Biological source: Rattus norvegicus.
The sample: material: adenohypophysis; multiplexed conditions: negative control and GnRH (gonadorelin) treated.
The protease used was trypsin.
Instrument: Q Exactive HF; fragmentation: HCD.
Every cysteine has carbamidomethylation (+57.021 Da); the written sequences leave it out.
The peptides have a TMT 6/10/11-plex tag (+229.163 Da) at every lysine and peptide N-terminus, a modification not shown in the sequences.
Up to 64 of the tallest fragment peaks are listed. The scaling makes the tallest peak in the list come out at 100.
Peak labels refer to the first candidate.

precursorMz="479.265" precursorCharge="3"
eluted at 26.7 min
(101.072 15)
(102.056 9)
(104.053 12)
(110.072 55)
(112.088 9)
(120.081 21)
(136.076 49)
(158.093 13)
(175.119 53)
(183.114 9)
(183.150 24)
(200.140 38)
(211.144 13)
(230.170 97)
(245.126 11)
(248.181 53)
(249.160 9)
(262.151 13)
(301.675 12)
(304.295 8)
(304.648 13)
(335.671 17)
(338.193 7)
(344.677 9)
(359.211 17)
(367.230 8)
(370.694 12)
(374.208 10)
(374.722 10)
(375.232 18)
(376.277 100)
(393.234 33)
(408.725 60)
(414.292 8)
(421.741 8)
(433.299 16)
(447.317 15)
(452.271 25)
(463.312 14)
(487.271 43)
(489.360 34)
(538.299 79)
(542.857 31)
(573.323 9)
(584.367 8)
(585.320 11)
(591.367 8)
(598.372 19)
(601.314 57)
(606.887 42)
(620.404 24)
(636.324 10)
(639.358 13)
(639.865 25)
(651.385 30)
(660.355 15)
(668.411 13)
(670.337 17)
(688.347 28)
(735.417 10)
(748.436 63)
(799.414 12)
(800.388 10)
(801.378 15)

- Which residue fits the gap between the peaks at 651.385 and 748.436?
  The gap amounts to 97.051; the matching residue is proline (P) at residue mass 97.053.

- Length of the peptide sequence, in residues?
  It has 10 residues.

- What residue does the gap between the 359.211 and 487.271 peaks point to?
  Measured gap 128.060 versus residue mass 128.059: a match to glutamine (Q).

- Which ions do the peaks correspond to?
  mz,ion
230.170,cleaved tag
538.299,y4
748.436,y6
601.314,b3
175.119,y1
136.076,Y immonium
487.271,b2
651.385,y5
688.347,b4
375.232,y3
670.337,b4-H2O
359.211,b1
660.355,a4
101.072,Q immonium
262.151,y2
158.093,y1-NH3
245.126,y2-NH3
374.722,y6²⁺
374.208,internal PIY
112.088,R-NH3 immonium
102.056,E immonium
573.323,a3

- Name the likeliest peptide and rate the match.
  EQNSPIYISR
Reliability: 0.99

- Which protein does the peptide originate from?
  Protein lin-7 homolog A (Lin7a, Q9Z250), residues 127 to 136 (not unique: other genes encoding it, 2).

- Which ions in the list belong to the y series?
  y1, y2, y3, y4, y5 and y6.

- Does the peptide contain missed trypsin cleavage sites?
  No missed cleavages.

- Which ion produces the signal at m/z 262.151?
  m/z: 262.151 | Ion: y2 | Description: the last 2 residues (SR), charge 1+